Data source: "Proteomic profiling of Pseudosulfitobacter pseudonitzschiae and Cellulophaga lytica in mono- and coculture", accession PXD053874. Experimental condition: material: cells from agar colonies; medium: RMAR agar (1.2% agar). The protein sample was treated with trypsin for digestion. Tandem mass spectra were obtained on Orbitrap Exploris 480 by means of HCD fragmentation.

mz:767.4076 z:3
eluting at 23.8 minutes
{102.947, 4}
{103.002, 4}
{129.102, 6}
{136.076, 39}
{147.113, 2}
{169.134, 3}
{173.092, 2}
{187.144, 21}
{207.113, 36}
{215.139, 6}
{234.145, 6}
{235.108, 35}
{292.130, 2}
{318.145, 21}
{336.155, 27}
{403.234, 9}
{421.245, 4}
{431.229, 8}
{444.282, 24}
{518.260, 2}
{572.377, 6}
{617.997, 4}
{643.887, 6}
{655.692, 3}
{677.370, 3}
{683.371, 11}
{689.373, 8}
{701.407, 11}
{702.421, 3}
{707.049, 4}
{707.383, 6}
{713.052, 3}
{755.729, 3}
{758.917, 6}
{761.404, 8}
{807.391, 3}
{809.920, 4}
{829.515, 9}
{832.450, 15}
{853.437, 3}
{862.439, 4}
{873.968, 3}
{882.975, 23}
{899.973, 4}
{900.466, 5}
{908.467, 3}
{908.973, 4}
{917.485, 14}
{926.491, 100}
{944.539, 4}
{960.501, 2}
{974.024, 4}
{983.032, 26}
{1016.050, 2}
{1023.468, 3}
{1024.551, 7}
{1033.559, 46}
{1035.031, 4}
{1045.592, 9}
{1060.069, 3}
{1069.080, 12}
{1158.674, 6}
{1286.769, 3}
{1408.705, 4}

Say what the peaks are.
y1 +K = 147.113 | y2 +S = 234.145 | y4 +PL = 444.282 | y5 +K = 572.377 | y7 +KE = 829.515 | y8 +D = 944.539 | y9 +T = 1045.592 | y10 +L = 1158.674 | y11 +K = 1286.769 | y11²⁺ = 643.887 | y13²⁺ +DD = 758.917 | y14²⁺ +F = 832.450 | y15²⁺ +T = 882.975 | y16²⁺ +S = 926.491 | y17²⁺ +I = 983.032 | y17³⁺ = 655.692 | y18²⁺ +T = 1033.559 | y18³⁺ = 689.373 | y19²⁺ +A = 1069.080 | y19³⁺ = 713.052 | b2 +YA = 235.108 | b3 +T = 336.155 | y1-H2O = 129.102 | y15-H2O²⁺ = 873.968 | y16-H2O²⁺ = 917.485 | y17-H2O²⁺ = 974.024 | y18-H2O²⁺ = 1024.551 | y19-H2O²⁺ = 1060.069 | b3-H2O = 318.145 | b4-H2O = 431.229 | b5-H2O = 518.260 | a2 = 207.113 | parent-H2O³⁺ = 761.404 | internal-AT = 173.092 | internal-TI-CO = 187.144 | internal-TI = 215.139 | immonium Y = 136.076

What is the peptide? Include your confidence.
YATISTFDDKLTDKEKPLSK
Estimated probability: 0.99